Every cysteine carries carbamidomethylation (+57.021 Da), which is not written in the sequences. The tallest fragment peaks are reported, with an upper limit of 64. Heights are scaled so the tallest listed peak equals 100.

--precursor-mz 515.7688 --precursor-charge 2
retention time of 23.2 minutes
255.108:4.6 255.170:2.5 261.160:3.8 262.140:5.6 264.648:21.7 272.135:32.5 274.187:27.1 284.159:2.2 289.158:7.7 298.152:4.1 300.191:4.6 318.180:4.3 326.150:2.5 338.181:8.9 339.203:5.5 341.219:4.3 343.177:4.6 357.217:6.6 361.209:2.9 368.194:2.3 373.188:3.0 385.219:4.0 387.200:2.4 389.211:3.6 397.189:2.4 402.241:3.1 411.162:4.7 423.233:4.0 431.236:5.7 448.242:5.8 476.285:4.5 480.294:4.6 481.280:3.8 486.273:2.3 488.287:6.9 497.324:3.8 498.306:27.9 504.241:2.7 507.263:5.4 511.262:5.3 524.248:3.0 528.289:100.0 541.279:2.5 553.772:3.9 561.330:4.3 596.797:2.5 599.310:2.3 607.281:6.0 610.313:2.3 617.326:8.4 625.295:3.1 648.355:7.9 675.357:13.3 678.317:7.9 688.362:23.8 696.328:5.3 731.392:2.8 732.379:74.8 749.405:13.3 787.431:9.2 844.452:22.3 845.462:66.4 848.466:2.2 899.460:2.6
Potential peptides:
- WGVAEVDVR, 0.99
Elemental formula: C46H71N13O14 | Calculated monoisotopic mass: 1029.5243 Da | Precursor mass error: -1.3 ppm | Intensity explained: 17% | Cleavages seen: 7 of 8 | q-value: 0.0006 | Order taken from the database: V8-R9
Assigned peaks:
274.19 y2
389.21 y3
488.29 y4
617.33 y5
688.36 y6
787.43 y7
844.45 y8
343.18 b3
599.31 y5-H2O
Another precursor seems to contribute: SVLGFPGAQR [z=2] - b3 300.19, y4 431.24, y5 528.29, y6 675.36, y7 732.38, y8 845.46

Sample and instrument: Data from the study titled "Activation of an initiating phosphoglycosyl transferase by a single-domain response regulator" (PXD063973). Species sampled: Myxococcus xanthus DK 1622. Recorded for this sample: strain: DK1622 background; material: cells. Proteins were proteolysed with trypsin. Instrument = Orbitrap Exploris 480; fragmentation = HCD.